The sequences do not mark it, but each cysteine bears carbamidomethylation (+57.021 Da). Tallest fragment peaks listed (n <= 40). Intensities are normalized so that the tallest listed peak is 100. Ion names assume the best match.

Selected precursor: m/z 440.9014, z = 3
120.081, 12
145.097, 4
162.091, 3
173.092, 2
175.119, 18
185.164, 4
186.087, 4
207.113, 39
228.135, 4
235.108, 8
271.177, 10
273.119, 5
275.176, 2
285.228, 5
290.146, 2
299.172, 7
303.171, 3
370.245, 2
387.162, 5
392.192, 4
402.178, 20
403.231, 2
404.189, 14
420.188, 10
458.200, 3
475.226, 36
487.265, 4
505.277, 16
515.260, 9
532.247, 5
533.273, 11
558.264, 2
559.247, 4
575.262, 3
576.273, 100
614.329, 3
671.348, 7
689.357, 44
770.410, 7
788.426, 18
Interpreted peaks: 175.119 = y1, 290.146 = y2, 404.189 = y3, 475.226 = y4, 576.273 = y5, 689.357 = y6, 788.426 = y7, 235.108 = b2, 420.188 = b5, 533.273 = b6, 273.119 = y2-NH3, 387.162 = y3-NH3, 458.200 = y4-NH3, 558.264 = y5-H2O, 559.247 = y5-NH3, 671.348 = y6-H2O, 770.410 = y7-H2O, 402.178 = b5-H2O, 515.260 = b6-H2O, 614.329 = b7-H2O, 207.113 = a2, 392.192 = a5, 505.277 = a6, 145.097 = internal-TA-CO, 173.092 = internal-TA, 186.087 = internal-AN, 228.135 = internal-GGI, 299.172 = internal-AGGI, 120.081 = F immonium
Top hit: SFAGGIVITANDR [almost certain]
Monoisotopic mass: 1319.6834 Da | Explained intensity: 91% | Cleavages seen: 9 of 12 | Observed mass: 1319.682 Da

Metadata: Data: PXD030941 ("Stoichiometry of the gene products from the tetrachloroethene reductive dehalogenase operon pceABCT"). The digest was prepared with trypsin. Spectra from Orbitrap Exploris 480.